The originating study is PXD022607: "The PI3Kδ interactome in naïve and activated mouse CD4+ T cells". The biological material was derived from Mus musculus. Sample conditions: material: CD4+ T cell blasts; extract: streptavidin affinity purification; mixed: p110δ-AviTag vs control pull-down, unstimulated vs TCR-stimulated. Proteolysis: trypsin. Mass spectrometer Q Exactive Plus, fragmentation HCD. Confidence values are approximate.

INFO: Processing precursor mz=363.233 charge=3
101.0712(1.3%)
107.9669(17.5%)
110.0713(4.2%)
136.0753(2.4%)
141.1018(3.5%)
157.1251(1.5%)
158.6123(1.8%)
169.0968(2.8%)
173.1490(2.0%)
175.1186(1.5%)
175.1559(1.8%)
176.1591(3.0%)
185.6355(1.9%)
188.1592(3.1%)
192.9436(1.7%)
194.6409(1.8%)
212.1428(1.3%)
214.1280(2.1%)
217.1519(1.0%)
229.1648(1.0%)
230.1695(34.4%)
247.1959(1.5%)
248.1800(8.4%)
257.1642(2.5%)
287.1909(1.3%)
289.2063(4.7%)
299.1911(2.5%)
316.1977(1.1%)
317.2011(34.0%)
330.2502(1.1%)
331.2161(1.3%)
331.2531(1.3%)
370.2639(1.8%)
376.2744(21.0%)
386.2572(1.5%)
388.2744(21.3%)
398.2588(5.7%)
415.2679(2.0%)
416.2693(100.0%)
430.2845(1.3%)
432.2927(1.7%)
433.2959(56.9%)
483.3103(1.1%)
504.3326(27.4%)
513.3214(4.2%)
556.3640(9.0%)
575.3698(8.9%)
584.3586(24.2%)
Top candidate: [TMT6plex]-SVPAAGK[TMT6plex] [firm, 99%]
Theoretical neutral mass: 1086.6803 Da
Backbone bonds with an ion: 6 of 6
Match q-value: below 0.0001
Annotation: int(PA-CO) 141.1018, int(PA) 169.0968, y2++ 217.1519, intact tag 230.1695, a1 289.2063, b1 317.2011, y1 376.2744, a2 388.2744, b2-H2O 398.2588, b2 416.2693, y2 433.2959, y3 504.3326, b3 513.3214, a4 556.3640, y4 575.3698, b4 584.3586